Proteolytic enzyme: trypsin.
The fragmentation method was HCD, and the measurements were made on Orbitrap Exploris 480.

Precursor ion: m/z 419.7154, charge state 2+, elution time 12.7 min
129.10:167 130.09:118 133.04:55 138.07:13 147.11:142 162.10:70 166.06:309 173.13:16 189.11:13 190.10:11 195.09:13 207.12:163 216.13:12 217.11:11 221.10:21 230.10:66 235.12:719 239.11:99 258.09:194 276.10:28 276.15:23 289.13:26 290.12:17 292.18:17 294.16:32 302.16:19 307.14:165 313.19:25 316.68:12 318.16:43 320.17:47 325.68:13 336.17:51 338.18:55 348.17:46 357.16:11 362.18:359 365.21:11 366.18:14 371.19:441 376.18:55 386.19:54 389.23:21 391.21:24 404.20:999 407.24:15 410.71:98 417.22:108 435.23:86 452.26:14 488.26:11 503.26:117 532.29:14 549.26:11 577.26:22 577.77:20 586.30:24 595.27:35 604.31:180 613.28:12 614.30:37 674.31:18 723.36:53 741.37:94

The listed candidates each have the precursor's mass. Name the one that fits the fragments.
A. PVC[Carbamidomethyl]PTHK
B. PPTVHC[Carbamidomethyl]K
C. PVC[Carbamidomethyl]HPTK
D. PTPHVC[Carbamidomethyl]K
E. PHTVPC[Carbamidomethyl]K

Answer: E
b and y ion matches: 4 for A, 5 for B, 4 for C, 5 for D and 11 for E.

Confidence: high, 99%
Assigned peaks: {"y1-H2O": 129.10, "y1-NH3": 130.09, "imm C(cam)": 133.04, "y1": 147.11, "a2": 207.12, "b2-H2O": 217.11, "internal HT-H2O": 221.10, "internal PC[Carbamidomethyl]-CO": 230.10, "b2": 235.12, "internal HT": 239.11, "internal PC[Carbamidomethyl]": 258.09, "y2-H2O": 289.13, "y2-NH3": 290.12, "y2": 307.14, "b3-H2O": 318.16, "internal HTV-H2O": 320.17, "b3": 336.17, "internal HTV": 338.18, "internal VPC[Carbamidomethyl]": 357.16, "y6-H2O++": 362.18, "y6++": 371.19, "y3-H2O": 386.19, "y3": 404.20, "a4": 407.24, "precursor-H2O++": 410.71, "b4-H2O": 417.22, "b4": 435.23, "y4": 503.26, "b5": 532.29, "y5-H2O": 586.30, "y5": 604.31, "b6-H2O": 674.31, "y6-H2O": 723.36, "y6": 741.37}